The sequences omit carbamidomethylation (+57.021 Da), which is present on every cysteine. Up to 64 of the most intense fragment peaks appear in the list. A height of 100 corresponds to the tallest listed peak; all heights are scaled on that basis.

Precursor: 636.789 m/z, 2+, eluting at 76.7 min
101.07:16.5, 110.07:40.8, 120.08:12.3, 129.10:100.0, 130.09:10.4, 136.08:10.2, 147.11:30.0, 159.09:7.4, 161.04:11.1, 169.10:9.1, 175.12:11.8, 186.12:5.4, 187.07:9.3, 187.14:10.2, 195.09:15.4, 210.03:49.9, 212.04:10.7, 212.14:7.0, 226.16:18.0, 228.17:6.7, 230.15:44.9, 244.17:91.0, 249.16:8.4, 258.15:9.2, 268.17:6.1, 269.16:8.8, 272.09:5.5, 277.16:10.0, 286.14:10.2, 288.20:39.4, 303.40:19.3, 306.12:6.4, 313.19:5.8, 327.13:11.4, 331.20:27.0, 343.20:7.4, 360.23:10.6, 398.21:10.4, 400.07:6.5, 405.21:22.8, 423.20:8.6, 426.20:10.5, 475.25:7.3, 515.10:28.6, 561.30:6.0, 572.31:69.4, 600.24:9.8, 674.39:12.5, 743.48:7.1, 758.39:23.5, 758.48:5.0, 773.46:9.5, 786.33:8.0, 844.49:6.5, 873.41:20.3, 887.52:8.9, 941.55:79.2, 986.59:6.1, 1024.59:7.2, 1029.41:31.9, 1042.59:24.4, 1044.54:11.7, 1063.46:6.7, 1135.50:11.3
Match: HGEFEWQDPK
Confidence: confident, 99%
Also possible: none in contention
Calculated mass: 1271.5571 Da
Explained intensity: 35%
Peak annotations:
imm(Q): 101.07
imm(H): 110.07
imm(F): 120.08
y1-H2O: 129.10
y1-NH3: 130.09
y1: 147.11
imm(W): 159.09
b2: 195.09
y2-H2O: 226.16
y2: 244.17
b3-H2O: 306.12
b5: 600.24
b6: 786.33
b8: 1029.41
y9: 1135.50
Likely co-fragmented peptide: TKTPAVLSADLR (2+), giving y1 175.12, b2 230.15, y2 288.20, b3 331.20, y5 561.30, y6 674.39, y7 773.46, y8 844.49, y9 941.55, y10 1042.59

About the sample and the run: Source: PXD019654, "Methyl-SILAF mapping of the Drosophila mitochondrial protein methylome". Sample organism: Drosophila melanogaster. Proteolysis: trypsin. Peptides were fragmented with HCD.